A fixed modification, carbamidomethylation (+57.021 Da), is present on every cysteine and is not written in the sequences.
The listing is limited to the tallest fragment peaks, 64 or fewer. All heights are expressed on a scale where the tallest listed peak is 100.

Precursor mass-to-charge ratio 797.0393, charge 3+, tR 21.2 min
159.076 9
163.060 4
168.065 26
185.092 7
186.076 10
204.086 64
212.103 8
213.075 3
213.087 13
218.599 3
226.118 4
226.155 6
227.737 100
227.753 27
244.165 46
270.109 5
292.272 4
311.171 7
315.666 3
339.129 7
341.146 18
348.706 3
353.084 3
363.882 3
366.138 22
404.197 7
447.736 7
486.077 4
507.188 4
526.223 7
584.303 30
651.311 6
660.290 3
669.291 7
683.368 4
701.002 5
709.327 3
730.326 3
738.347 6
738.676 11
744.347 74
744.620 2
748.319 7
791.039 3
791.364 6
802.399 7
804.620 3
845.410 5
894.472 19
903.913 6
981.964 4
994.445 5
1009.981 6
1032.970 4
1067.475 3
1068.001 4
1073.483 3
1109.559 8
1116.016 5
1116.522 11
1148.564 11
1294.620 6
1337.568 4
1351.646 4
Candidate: SAPDGSNASPSHTASQPNVPQDPK
Estimated probability: 90%
Mods: none; Formula: C98H153N31O39; Theoretical neutral mass: 2388.0942 Da; Share of listed intensity explained: 39%; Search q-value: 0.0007; Stretches of unproven order: S1-A2, P3-D4, G5-A8, S9-A14, S15-Q16, P17-N18, P20-D22, P23-K24
Ion assignments: [(744.347, "y22 3+"), (244.165, "y2"), (584.303, "y5"), (894.472, "y8"), (341.146, "internal PQD"), (1116.522, "y22 2+ isotope"), (159.076, "b2"), (1109.559, "y10"), (748.319, "b16 2+"), (311.171, "internal PNV"), (447.736, "y8 2+"), (226.155, "y2-H2O"), (791.364, "prec-NH3 3+"), (651.311, "internal PNVPQD"), (1009.981, "y20 2+"), (845.410, "y16 2+"), (1116.016, "y22 2+"), (270.109, "internal PDG"), (683.368, "y6"), (791.039, "prec-H2O 3+"), (1073.483, "b22 2+")]

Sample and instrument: Tissue samples come in paired C and N pieces from nine donors (G2–G10), possibly cancer and adjacent normal tissue. Plasma and RB samples were processed in triplicate with additional pretreatment variants (SMSC, RPR). Digestion was done with trypsin. The technique used to fragment the peptides was HCD.